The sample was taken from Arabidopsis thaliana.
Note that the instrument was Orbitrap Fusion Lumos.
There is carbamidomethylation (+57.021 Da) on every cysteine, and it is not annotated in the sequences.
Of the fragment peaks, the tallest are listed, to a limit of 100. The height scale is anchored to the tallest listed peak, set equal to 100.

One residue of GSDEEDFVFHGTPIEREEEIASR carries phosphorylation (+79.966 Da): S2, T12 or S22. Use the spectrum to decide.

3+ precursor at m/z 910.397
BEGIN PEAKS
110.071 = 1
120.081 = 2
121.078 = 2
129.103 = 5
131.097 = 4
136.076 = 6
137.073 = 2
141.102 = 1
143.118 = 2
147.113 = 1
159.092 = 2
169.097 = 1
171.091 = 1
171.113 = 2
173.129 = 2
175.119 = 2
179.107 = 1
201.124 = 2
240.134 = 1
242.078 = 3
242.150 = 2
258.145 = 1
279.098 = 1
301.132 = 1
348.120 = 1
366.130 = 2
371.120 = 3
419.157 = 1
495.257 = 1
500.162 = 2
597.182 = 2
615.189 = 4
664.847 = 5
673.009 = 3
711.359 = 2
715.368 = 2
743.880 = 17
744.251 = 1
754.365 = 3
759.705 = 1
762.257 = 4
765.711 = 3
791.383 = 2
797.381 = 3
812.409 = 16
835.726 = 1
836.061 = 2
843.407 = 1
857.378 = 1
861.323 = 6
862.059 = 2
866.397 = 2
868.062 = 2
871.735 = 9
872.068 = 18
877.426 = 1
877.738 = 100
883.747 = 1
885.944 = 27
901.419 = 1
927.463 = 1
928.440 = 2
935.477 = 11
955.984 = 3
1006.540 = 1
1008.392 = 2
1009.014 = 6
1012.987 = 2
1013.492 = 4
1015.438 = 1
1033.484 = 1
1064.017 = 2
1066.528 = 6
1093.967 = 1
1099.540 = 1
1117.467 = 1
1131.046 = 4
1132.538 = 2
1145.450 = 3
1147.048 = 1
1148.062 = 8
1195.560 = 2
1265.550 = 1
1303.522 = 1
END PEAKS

The evidence from y13^2 at 743.880, y14^2 at 812.409 and y15^2 at 885.944 fits S2 and not T12. The modification must be on S2, not on S22, to fit y13^2 at 743.880, y14^2 at 812.409 and y15^2 at 885.944. Modification site S2, peptide GS(ph)DEEDFVFHGTPIEREEEIASR.

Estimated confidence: 99%
Assignments:
* 110.07 = Imm-H
* 120.08 = Imm-F
* 175.12 = y1
* 242.08 = b3-H3PO4
* 371.12 = b4-H3PO4
* 495.26 = y8^2
* 500.16 = b5-H3PO4
* 615.19 = b6-H3PO4
* 664.85 = y11^2
* 715.37 = y12^2
* 743.88 = y13^2
* 754.37 = int(PIEREE)
* 762.26 = b7-H3PO4
* 797.38 = y20^3
* 812.41 = y14^2
* 835.73 = y21^3
* 836.06 = y21^3 isotope
* 861.32 = b8-H3PO4
* 877.43 = y15-NH3^2
* 877.74 = parent-H3PO4^3
* 885.94 = y15^2
* 935.48 = y16^2
* 1008.39 = b9-H3PO4
* 1009.01 = y17^2
* 1066.53 = y18^2
* 1131.05 = y19^2
* 1145.45 = b10-H3PO4
* 1195.56 = y20^2
* 1303.52 = b12-H3PO4